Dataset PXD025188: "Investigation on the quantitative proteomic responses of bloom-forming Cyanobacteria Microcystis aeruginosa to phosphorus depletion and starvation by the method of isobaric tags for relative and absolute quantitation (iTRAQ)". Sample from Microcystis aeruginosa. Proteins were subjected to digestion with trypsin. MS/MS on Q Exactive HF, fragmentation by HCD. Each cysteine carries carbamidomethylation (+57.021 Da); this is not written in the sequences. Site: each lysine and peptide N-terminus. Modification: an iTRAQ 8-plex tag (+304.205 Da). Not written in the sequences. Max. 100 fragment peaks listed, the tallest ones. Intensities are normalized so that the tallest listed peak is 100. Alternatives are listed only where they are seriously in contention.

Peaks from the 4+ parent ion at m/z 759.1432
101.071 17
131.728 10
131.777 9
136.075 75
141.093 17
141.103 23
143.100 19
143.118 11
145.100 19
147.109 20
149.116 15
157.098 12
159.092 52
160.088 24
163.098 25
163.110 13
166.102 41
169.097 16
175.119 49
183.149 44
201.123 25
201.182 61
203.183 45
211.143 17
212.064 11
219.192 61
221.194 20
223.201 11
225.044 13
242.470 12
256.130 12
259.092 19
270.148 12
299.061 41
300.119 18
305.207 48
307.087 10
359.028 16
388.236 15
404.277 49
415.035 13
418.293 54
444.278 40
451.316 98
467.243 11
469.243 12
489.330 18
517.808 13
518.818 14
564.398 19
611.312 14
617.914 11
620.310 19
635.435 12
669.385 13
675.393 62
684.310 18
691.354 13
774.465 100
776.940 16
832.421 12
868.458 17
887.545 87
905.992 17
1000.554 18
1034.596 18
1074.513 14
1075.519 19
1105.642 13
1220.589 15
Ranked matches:
1) LAGEVIFAVTDTVGAGSPASQAAM[Oxidation]QYR with an M+3 precursor 0.85
Modifications: oxidation on M24
Calculated monoisotopic mass: 3029.5435 Da
Matched intensity: 29%
Measured neutral mass: 3032.544 Da (M+3 peak)
Assignments: 101.07 is Imm-Q, 136.08 is Imm-Y, 175.12 is y(1), 256.13 is internal SPA, 418.29 is b(1), 489.33 is b(2), 620.31 is y(5)-CH4SO, 675.39 is b(4), 684.31 is y(5), 774.47 is b(5), 887.55 is b(6), 1105.64 is b(8)